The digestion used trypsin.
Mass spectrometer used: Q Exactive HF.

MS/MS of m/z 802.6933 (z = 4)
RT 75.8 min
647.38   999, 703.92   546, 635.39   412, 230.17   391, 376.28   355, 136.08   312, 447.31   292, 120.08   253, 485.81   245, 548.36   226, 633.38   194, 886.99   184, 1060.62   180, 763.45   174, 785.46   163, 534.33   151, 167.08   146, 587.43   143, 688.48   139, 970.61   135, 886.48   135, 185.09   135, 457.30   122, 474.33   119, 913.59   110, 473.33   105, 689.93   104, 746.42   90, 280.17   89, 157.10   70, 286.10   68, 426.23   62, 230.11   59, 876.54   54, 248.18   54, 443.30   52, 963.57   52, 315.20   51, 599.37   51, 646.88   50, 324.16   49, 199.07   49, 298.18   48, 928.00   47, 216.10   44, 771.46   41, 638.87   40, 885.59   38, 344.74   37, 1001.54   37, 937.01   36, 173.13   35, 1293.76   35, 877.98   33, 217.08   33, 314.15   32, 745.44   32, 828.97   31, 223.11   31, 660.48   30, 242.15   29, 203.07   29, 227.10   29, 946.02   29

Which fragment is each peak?
| m/z | ion |
|---|---|
| 376.28 | y1 |
| 447.31 | y2 |
| 548.36 | y3 |
| 635.39 | y4 |
| 763.45 | y5 |
| 876.54 | y6 |
| 963.57 | y7 |
| 1060.62 | y8 |
| 587.43 | b1 |
| 688.48 | b2 |
| 344.74 | b2^2 |
| 913.59 | b4 |
| 457.30 | b4^2 |
| 970.61 | b5 |
| 485.81 | b5^2 |
| 534.33 | b6^2 |
| 1293.76 | b8 |
| 647.38 | b8^2 |
| 703.92 | b9^2 |
| 785.46 | b10^2 |
| 828.97 | b11^2 |
| 886.48 | b12^2 |
| 937.01 | b13^2 |
| 745.44 | y5-H2O |
| 746.42 | y5-NH3 |
| 638.87 | b8-NH3^2 |
| 928.00 | b13-H2O^2 |
| 660.48 | a2 |
| 885.59 | a4 |
| 157.10 | internal PS-CO |
| 167.08 | internal PS-H2O |
| 185.09 | internal PS |
| 199.07 | internal DT-H2O |
| 203.07 | internal SD |
| 216.10 | internal QS |
| 217.08 | internal DT |
| 227.10 | internal PE |
| 230.11 | internal TQ |
| 242.15 | internal LQ |
| 280.17 | internal PSL-H2O |
| 298.18 | internal PSL |
| 324.16 | internal PPE |
| 426.23 | internal PSLQ |
| 120.08 | immonium F |
| 136.08 | immonium Y |
| 230.17 | intact tag |
| 886.99 | b12^2 M+1 |

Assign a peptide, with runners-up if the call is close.
[TMT6plex]-K[TMT6plex]TPQGPPEIYSDTQFPSLQSTAK[TMT6plex]
Probability correct: 99%

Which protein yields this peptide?
Protein CDV3 (Cdv3, Q4VAA2), residues 204 to 226.

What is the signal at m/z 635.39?
Ion y4 is the peak at m/z 635.39: the last 4 residues (STAK), charge 1+.